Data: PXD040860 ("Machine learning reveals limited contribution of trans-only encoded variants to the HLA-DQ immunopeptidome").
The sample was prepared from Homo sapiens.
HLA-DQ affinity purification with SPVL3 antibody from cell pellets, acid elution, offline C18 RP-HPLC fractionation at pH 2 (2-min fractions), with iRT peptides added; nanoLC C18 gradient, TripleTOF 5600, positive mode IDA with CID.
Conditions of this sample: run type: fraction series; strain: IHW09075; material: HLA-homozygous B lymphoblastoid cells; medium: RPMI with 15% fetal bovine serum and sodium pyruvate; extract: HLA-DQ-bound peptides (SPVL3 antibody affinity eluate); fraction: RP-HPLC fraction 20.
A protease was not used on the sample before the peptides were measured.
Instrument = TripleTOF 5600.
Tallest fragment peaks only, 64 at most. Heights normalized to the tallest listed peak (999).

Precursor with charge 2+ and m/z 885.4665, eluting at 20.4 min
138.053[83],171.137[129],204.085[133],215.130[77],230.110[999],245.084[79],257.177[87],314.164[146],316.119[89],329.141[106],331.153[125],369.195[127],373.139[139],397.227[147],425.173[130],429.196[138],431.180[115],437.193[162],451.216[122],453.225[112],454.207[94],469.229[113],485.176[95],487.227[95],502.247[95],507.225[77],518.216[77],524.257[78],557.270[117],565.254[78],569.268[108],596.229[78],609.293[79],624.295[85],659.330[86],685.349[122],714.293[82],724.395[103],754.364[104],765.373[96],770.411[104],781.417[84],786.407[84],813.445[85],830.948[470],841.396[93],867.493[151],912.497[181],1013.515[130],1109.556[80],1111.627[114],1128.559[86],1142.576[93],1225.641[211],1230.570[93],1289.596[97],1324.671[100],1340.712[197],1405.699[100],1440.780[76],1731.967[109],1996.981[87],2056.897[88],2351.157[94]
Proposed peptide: VVDVDKNIDINDVTPN
Estimated confidence: 99%
Could also be: none in contention
Mods: none; Elemental formula: C75H124N20O29; Mass error: +19.3 ppm; Share of listed intensity explained: 29%; Bonds covered: 8 of 15; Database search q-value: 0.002; Organism: Homo sapiens; Residues the ladder does not order: V4-N7, I8-I10, P15-N16
Marked peaks:
138.053[83] <?>,171.137[129] <?>,204.085[133] <?>,215.130[77] <?>,230.110[999] <y(2)>,245.084[79] <?>,257.177[87] <?>,314.164[146] <b(3)>,316.119[89] <?>,329.141[106] <internal NDV>,331.153[125] <y(3)>,369.195[127] <?>,373.139[139] <?>,397.227[147] <?>,425.173[130] <?>,429.196[138] <internal VDVD>,431.180[115] <?>,437.193[162] <?>,451.216[122] <?>,453.225[112] <?>,454.207[94] <?>,469.229[113] <?>,485.176[95] <?>,487.227[95] <?>,502.247[95] <?>,507.225[77] <?>,518.216[77] <?>,524.257[78] <?>,557.270[117] <?>,565.254[78] <?>,569.268[108] <?>,596.229[78] <?>,609.293[79] <?>,624.295[85] <?>,659.330[86] <?>,685.349[122] <?>,714.293[82] <?>,724.395[103] <?>,754.364[104] <y(7)-H2O>,765.373[96] <?>,770.411[104] <b(7)>,781.417[84] <?>,786.407[84] <y(14)²⁺>,813.445[85] <?>,830.948[470] <?>,841.396[93] <?>,867.493[151] <?>,912.497[181] <?>,1013.515[130] <?>,1109.556[80] <?>,1111.627[114] <b(10)>,1128.559[86] <?>,1142.576[93] <?>,1225.641[211] <b(11)>,1230.570[93] <?>,1289.596[97] <?>,1324.671[100] <?>,1340.712[197] <b(12)>,1405.699[100] <?>,1440.780[76] <?>,1731.967[109] <?>,1996.981[87] <?>,2056.897[88] <?>,2351.157[94] <?>